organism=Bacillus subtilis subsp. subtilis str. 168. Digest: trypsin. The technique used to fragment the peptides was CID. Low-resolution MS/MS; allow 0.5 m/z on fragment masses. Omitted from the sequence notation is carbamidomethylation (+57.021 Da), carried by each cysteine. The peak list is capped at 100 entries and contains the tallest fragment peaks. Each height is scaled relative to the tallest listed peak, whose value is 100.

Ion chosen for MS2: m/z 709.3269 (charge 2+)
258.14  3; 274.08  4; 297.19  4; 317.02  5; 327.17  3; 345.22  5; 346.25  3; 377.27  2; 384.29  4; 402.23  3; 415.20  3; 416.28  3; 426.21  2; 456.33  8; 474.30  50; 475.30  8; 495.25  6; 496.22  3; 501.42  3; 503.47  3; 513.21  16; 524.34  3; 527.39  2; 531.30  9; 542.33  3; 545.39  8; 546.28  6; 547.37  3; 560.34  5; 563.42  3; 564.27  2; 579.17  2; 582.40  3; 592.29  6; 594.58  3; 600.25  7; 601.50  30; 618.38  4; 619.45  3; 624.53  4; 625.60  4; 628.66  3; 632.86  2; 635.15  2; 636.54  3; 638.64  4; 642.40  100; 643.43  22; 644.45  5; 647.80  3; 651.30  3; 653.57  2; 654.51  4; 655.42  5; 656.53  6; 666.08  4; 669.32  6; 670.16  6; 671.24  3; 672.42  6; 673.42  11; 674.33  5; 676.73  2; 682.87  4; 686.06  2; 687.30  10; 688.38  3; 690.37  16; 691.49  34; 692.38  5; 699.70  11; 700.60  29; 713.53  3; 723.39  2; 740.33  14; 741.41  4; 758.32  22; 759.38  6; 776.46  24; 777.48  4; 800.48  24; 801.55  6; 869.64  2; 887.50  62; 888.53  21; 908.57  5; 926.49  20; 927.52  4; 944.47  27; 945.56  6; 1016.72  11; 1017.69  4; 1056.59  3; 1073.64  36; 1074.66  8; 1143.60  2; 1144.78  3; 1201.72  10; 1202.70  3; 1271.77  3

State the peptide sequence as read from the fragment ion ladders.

The 2+ precursor ion, m/z 709.3269, has neutral mass 1416.639 Da.

In the y series, reading runs from the C-terminus and begins at water plus a proton (19.018):
y? 377.27: +358.25 = a gap that this step does not resolve
y? 474.30: +97.03 = P
y? 545.39: +71.09 = A
y? 642.40: +97.01 = P
y? 713.53: +71.13 = A
y? 800.48: +86.95 = S
y? 887.50: +87.02 = S
y? 1016.72: +129.22 = E
y? 1073.64: +56.92 = G
y? 1201.72: +128.08 = a gap (could be K/Q, or A + G, in either order)
Step from the final y ion to the whole peptide (MH+): 215.93 = a gap (could be D + T, or E + S, in either order)

For the b series, read from the N-terminus and start from a proton (1.007):
b? 345.22: +344.21 = a gap that this step does not resolve
b? 402.23: +57.01 = G
b? 531.30: +129.07 = E
b? 618.38: +87.08 = S
b? 776.46: +158.08 = a gap (could be A + S, or G + T, in either order)
b? 944.47: +168.01 = a gap (could be A + P, in either order)
b? 1271.77: +327.30 = a gap that this step does not resolve
Beyond the last b ion, up to the whole peptide (MH+, less water): 127.87 = K/Q

Across the two ladders, b 1271.77 to the complement of y 377.27: 230.39 = a gap (could be D + D, or E + T, or M + V, in either order)

Result: [215.93][128.08]GESSAPAP[230.39](K/Q), incomplete where a mass is shown.

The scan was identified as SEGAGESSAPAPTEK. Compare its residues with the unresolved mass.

215.93 = SE (calculated 216.075)
128.08 = GA (calculated 128.059)
230.39 = TE (calculated 230.090)
Calculated mass 1416.637 Da; observed 1416.639 Da.

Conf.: 99%
Fragment annotation: 327.17 -> b4-H2O, 345.22 -> b4, 377.27 -> y3, 384.29 -> b5-H2O, 402.23 -> b5, 456.33 -> y4-H2O, 474.30 -> y4, 475.30 -> y4 M+1, 513.21 -> b6-H2O, 527.39 -> y5-H2O, 531.30 -> b6, 545.39 -> y5, 600.25 -> b7-H2O, 601.50 -> y13^2, 618.38 -> b7, 642.40 -> y6, 643.43 -> y6 M+1, 687.30 -> b8-H2O, 688.38 -> b8-H2O M+1, 700.60 -> precursor-H2O^2, 713.53 -> y7, 758.32 -> b9-H2O, 759.38 -> b9-H2O M+1, 776.46 -> b9, 777.48 -> b9 M+1, 800.48 -> y8, 801.55 -> y8 M+1, 887.50 -> y9, 888.53 -> y9 M+1, 926.49 -> b11-H2O, 927.52 -> b11-H2O M+1, 944.47 -> b11, 945.56 -> b11 M+1, 1016.72 -> y10, 1017.69 -> y10 M+1, 1056.59 -> y11-NH3, 1073.64 -> y11, 1074.66 -> y11 M+1, 1201.72 -> y13, 1202.70 -> y13 M+1, 1271.77 -> b14